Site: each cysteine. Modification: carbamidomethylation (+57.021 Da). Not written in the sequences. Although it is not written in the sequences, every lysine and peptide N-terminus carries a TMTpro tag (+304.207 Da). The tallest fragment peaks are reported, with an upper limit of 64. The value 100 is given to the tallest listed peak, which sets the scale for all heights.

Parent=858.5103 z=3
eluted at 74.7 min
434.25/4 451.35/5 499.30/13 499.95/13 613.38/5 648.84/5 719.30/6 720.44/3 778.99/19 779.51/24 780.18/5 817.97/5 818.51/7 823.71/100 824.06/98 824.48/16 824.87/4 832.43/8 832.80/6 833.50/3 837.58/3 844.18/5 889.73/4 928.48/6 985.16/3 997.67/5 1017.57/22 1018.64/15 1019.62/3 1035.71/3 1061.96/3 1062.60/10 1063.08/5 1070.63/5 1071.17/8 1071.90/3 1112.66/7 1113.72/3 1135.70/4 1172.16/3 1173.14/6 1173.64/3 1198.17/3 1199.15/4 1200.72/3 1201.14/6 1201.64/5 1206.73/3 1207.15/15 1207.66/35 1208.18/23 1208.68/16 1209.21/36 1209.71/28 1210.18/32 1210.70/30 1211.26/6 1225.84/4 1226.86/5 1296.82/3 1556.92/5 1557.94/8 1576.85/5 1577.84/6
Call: EATLLGQPYALDNKK
Confidence: firm, 99%
Calculated monoisotopic mass: 2572.5046 Da | Precursor error: +1.7 ppm | Share of listed intensity explained: 25% | Cleavages seen: 9 of 14 | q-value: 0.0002 | From protein: Elongation factor Ts (tsf, A0A291QGI1) | Residues: 241-255 | Taxon: Streptomyces formicae | Precursor neutral mass: 2572.509 Da | Stretches of unproven order: A2-L4, G6-Q7, P8-Y9, N13-K14
Annotation: 451.35 is y1; 997.67 is y3; 499.30 is y3++; 1112.66 is y4; 1225.84 is y5; 1296.82 is y6; 648.84 is y6++; 1556.92 is y8; 778.99 is y8++; 1070.63 is y14++; 719.30 is b4; 832.43 is b5; 1017.57 is b7; 1576.85 is b12; 1062.60 is b14++; 1207.66 is y5-H2O; 720.44 is b4 isotope; 1018.64 is b7 isotope; 1113.72 is y4 isotope; 1577.84 is b12 isotope

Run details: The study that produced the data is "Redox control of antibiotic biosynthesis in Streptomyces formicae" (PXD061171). Sample species: Streptomyces formicae. Recorded for this sample: material: whole-cell biomass; medium: SFM agar; time: 5 days growth. Protease: trypsin. Instrument: Orbitrap Eclipse, CID. Expect fragment mass errors of up to 0.5 m/z.